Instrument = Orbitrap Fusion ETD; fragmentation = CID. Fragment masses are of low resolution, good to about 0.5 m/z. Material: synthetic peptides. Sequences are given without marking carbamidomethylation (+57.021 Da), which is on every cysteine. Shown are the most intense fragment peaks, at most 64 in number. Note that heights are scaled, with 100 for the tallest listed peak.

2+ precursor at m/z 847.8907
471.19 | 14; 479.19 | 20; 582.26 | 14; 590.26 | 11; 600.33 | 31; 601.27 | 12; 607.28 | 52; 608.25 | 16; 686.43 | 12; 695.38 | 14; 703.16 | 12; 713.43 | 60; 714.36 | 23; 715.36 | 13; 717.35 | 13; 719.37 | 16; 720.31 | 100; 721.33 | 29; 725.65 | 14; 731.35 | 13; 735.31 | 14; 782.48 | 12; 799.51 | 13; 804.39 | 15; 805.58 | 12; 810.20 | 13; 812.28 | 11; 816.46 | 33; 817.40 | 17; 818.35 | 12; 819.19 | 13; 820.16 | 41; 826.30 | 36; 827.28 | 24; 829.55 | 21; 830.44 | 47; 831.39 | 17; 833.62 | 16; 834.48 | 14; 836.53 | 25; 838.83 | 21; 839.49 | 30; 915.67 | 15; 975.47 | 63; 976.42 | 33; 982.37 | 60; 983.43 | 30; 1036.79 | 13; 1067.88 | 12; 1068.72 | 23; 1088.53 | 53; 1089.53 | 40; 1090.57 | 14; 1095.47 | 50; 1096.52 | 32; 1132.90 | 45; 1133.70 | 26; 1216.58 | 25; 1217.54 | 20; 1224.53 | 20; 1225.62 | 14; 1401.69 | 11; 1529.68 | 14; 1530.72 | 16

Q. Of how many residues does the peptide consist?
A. A total of 14 residues.

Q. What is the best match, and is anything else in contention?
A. EDLLELMMLQNAQM[Oxidation] 0.99

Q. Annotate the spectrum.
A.
mz,ion
471.19,b4
479.19,y4
582.26,b5-H2O
590.26,y5-NH3
600.33,b5
601.27,b5+i
607.28,y5
608.25,y5+i
695.38,b6-H2O
713.43,b6
714.36,b6+i
720.31,y6
721.33,y6+i
838.83,precursor-H2O(2+)
975.47,b8
976.42,b8+i
982.37,y8
983.43,y8+i
1088.53,b9
1089.53,b9+i
1095.47,y9
1096.52,y9+i
1216.58,b10
1217.54,b10+i
1224.53,y10
1225.62,y10+i
1401.69,b12
1529.68,b13